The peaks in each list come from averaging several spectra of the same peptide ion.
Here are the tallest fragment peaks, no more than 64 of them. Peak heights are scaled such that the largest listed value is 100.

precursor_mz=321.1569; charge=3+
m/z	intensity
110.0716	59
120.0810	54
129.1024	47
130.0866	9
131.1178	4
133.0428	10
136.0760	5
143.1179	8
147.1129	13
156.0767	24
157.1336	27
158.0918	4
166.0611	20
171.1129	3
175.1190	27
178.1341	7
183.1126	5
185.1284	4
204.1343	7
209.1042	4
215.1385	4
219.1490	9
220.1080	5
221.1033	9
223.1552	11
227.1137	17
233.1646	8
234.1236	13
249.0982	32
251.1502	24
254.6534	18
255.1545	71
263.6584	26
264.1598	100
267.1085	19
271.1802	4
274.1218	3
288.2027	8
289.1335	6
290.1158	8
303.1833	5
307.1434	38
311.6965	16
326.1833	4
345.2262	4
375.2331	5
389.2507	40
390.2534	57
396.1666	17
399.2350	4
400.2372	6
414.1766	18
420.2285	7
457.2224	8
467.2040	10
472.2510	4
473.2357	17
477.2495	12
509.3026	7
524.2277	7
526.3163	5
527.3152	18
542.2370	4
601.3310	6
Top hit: EHFAGLC[Carbamidomethyl]K (prob. 99%)
Cleavages seen: 6 of 7
From protein: Histidine--tRNA ligase (hisS, P60906)
Protein positions: 235-242
Ions assigned:
147.11 → y1
307.14 → y2
420.23 → y3
477.25 → y4
267.11 → b2
414.18 → b3
542.24 → b5
129.10 → y1-H2O
130.09 → y1-NH3
289.13 → y2-H2O
290.12 → y2-NH3
249.10 → b2-H2O
396.17 → b3-H2O
467.20 → b4-H2O
524.23 → b5-H2O
110.07 → Imm-H
120.08 → Imm-F
133.04 → Imm-C(cam)

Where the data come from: Sample source (organism): Escherichia coli. Spectra were acquired by HCD fragmentation.